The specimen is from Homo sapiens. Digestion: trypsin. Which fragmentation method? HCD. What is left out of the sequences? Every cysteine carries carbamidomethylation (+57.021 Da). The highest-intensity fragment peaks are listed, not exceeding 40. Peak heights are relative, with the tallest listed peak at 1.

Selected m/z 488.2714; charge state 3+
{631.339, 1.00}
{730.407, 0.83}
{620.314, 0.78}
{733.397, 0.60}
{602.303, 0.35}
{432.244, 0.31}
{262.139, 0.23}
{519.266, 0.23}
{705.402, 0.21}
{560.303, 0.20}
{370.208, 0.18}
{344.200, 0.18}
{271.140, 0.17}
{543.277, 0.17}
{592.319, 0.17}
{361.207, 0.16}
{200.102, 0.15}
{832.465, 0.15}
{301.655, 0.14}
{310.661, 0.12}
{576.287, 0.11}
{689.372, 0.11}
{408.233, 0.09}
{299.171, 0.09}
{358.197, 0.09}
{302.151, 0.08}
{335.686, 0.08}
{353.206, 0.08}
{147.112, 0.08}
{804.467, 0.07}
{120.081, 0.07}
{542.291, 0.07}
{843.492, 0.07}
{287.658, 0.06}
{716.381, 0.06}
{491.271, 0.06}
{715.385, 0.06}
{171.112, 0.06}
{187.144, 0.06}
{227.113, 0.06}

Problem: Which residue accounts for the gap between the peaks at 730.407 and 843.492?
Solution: Observed 113.085, residue mass 113.084, matched to leucine or isoleucine (L/I).

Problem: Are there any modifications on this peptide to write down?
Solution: None to report.

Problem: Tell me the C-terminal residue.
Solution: K = lysine.

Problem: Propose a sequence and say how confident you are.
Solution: SRFQTLVAQAVDK [secure]

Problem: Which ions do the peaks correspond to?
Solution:
147.112 y1
262.139 y2
361.207 y3
432.244 y4
560.303 y5
631.339 y6
730.407 y7
843.492 y8
519.266 b4
620.314 b5
310.661 b5²⁺
733.397 b6
832.465 b7
542.291 y5-H2O
543.277 y5-NH3
227.113 b2-NH3
602.303 b5-H2O
301.655 b5-H2O²⁺
715.385 b6-H2O
358.197 b6-H2O²⁺
491.271 a4
592.319 a5
705.402 a6
804.467 a7
171.112 int VA
200.102 int AQ
271.140 int AQA
299.171 int VAQ
370.208 int VAQA
120.081 immonium F